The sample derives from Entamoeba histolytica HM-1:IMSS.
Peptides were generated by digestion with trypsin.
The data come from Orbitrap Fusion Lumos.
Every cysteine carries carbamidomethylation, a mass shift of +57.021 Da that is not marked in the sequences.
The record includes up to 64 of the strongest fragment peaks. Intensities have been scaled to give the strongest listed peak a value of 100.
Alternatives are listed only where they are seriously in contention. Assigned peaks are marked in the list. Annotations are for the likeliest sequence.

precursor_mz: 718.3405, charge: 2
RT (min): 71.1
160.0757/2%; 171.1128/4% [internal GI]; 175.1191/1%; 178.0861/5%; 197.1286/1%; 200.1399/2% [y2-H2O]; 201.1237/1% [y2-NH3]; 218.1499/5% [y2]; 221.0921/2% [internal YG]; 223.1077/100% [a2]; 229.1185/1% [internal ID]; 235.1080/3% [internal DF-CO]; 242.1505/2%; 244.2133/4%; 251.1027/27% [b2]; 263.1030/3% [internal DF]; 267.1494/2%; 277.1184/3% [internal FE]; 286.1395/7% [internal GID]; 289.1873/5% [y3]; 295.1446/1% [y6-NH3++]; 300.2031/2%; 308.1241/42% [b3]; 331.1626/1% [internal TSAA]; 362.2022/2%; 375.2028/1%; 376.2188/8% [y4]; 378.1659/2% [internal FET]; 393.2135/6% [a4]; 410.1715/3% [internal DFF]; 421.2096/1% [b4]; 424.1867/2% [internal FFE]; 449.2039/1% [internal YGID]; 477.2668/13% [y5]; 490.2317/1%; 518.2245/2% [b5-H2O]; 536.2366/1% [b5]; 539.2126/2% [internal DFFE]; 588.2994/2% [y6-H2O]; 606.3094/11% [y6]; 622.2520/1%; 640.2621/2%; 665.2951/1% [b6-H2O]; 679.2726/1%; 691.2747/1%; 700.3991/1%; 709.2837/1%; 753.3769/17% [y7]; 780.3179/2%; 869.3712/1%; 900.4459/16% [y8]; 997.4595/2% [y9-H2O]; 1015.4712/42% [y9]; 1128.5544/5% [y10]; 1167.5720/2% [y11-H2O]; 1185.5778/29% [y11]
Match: SYGIDFFETSAAK [confident]
Formula: C66H94N14O22
Calculated mass: 1434.6667 Da
Share of listed intensity explained: 92%
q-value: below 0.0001
Protein match: small monomeric GTPase (EHI_198330, C4MA96)
Residues: 138-150
Taxon: Entamoeba histolytica
Stretches of unproven order: S1-Y2, A12-K13